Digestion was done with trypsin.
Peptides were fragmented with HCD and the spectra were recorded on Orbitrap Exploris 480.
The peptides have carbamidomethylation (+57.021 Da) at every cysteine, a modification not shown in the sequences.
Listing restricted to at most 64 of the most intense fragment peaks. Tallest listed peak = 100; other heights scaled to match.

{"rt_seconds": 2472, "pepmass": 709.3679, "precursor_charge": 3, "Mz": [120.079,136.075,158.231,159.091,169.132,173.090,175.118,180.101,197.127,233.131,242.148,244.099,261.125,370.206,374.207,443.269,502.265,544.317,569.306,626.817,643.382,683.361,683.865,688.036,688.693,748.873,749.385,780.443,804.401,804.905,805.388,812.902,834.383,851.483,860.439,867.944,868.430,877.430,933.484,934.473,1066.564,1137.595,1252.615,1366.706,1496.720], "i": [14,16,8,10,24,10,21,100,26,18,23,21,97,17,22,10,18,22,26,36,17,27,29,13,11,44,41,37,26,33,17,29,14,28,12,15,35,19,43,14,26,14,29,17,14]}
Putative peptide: LM(ox)LQQMIDASQAHVNGVVR [99%]
Elemental formula: C89H152N28O28S2
Precursor mass error: +2.2 ppm
Intensity explained: 68%
Bonds covered: 14 of 18
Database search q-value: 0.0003
Annotated peaks: 175.118 [y1] | 197.127 [b2-CH4SO] | 233.131 [a2] | 242.148 [internal-LQ] | 261.125 [b2] | 370.206 [internal-LQQ] | 374.207 [b3] | 502.265 [b4] | 544.317 [y5] | 569.306 [y11^2] | 626.817 [y12^2] | 643.382 [y6] | 683.361 [y13^2] | 683.865 [y13^2 isotope] | 748.873 [y14^2] | 780.443 [y7] | 804.401 [y15-NH3^2] | 804.905 [y15-NH3^2 isotope] | 812.902 [y15^2] | 851.483 [y8] | 867.944 [y16-H2O^2] | 868.430 [y16-NH3^2] | 877.430 [b16^2] | 933.484 [y17^2] | 1066.564 [y10] | 1137.595 [y11] | 1252.615 [y12]